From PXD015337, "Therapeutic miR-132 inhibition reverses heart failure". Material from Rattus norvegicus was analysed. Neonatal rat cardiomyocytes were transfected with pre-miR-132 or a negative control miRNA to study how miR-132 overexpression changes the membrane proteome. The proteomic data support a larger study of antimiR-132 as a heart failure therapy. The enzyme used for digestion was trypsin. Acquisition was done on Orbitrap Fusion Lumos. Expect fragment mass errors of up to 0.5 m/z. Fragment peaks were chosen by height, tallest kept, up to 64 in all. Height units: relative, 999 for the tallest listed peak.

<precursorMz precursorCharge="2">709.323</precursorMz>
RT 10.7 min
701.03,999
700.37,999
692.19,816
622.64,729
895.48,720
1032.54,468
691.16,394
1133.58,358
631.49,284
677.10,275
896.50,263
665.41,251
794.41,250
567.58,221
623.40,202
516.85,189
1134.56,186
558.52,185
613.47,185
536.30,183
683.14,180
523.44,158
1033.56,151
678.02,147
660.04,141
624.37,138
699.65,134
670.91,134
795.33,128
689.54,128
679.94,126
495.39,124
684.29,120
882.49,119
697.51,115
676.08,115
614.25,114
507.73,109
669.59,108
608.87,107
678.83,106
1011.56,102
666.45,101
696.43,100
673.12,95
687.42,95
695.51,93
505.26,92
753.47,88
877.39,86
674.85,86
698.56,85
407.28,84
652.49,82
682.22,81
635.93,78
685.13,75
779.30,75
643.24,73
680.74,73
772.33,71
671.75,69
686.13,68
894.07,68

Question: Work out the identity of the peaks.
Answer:
mz,ion
407.28,y3
536.30,y4
665.41,y5
794.41,y6
895.48,y7
1032.54,y8
516.85,y8 2+
1133.58,y9
567.58,y9 2+
631.49,y10 2+
523.44,b5
753.47,b7
882.49,b8
1011.56,b9
505.26,b5-H2O
495.39,a5
622.64,b11 2+ or y10-H2O 2+
700.37,p-H2O 2+
666.45,y5 isotope
795.33,y6 isotope
896.50,y7 isotope
1033.56,y8 isotope
1134.56,y9 isotope

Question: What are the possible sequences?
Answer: GVQTHTEEEMTR
Confidence in the match: 99%

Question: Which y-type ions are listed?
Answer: y3, y4, y5, y6, y7, y8, y9 and y10.

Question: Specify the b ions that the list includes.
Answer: b5, b7, b8 and b9.